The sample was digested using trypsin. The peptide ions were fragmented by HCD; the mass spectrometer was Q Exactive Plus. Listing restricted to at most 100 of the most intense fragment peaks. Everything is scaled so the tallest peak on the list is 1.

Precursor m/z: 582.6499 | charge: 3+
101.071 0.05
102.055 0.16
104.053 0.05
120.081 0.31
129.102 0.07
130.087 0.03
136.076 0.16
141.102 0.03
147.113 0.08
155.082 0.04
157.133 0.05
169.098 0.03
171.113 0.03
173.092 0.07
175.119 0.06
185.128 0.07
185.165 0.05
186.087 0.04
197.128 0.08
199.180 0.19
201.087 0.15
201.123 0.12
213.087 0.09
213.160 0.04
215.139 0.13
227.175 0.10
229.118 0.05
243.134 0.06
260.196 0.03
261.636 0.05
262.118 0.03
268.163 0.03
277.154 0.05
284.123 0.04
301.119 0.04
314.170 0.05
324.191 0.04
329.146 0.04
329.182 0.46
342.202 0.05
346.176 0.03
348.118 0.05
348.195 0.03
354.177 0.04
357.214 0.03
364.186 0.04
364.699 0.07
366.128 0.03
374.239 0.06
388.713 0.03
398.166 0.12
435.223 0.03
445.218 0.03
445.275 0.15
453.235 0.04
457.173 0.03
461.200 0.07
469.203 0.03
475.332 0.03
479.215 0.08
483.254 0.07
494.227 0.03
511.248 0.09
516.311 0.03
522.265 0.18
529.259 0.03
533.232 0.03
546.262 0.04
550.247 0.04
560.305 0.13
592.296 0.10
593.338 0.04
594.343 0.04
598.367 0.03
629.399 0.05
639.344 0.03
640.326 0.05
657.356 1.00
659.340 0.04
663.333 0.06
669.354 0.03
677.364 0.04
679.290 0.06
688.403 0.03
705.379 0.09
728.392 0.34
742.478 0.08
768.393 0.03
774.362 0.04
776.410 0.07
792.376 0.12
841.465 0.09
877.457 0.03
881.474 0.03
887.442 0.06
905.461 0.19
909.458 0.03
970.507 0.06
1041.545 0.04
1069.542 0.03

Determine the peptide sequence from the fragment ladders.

Precursor m/z = 582.6499, charge = 3+, neutral mass = 1744.928 Da.

y ions read from the C-terminal end; the starting point is water plus a proton (19.018):
y1 147.113: +128.095 = K
y2 260.196: +113.083 = L/I
y3 374.239: +114.043 = N
y4 445.275: +71.036 = A
y5 560.305: +115.030 = D
y6 657.356: +97.051 = P
y7 728.392: +71.036 = A
y 1041.545: +313.153 = a gap, not read here
The whole peptide (MH+) lies 704.39 above the last y ion, matching a gap, not read here

Beginning at a proton (1.007), read the b ions from the N-terminus:
b2 227.175: +226.168 = a mass that would fit L/I + L/I
b3 342.202: +115.027 = D
b5 592.296: +250.094 = maybe S + Y; order not shown
b6 705.379: +113.083 = L/I
b7 776.410: +71.031 = A
b8 905.461: +129.051 = E

Across the two ladders, b 905.461 to the complement of y 728.392: 113.09 = L/I

These singly charged ions give only part of the sequence: <226.168>D<250.094>LAELAPDANLK. Each L may be isoleucine.

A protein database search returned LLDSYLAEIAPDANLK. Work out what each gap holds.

LL weighs 226.168, for the gap of 226.168.
SY weighs 250.095, for the gap of 250.094.
Total: 1744.925 Da calculated, 1744.928 Da from the precursor.

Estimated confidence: 0.99
Assignments: {"102.055": "immonium E", "129.102": "y(1)-H2O", "130.087": "y(1)-NH3", "136.076": "immonium Y", "141.102": "internal AP-CO", "147.113": "y(1)", "157.133": "internal LA-CO", "169.098": "internal AP", "173.092": "internal AE-CO", "185.128": "internal LA", "186.087": "internal AN", "199.180": "a(2)", "201.087": "internal AE", "201.123": "internal LD-CO", "213.087": "internal PD", "215.139": "internal EI-CO", "227.175": "b(2)", "229.118": "internal LD", "243.134": "internal EI", "260.196": "y(2)", "277.154": "internal YL", "284.123": "internal APD", "314.170": "internal LAE", "324.191": "b(3)-H2O", "329.182": "y(6)²⁺", "342.202": "b(3)", "346.176": "internal SYL-H2O", "348.118": "internal DSY-H2O", "357.214": "y(3)-NH3", "364.186": "internal SYL", "364.699": "y(7)²⁺", "366.128": "internal DSY", "374.239": "y(3)", "398.166": "internal PDAN", "435.223": "internal SYLA", "445.275": "y(4)", "479.215": "internal LDSY", "511.248": "internal PDANL", "560.305": "y(5)", "592.296": "b(5)", "639.344": "y(6)-H2O", "640.326": "y(6)-NH3", "657.356": "y(6)", "705.379": "b(6)", "728.392": "y(7)", "776.410": "b(7)", "887.442": "b(8)-H2O", "905.461": "b(8)", "1041.545": "y(10)"}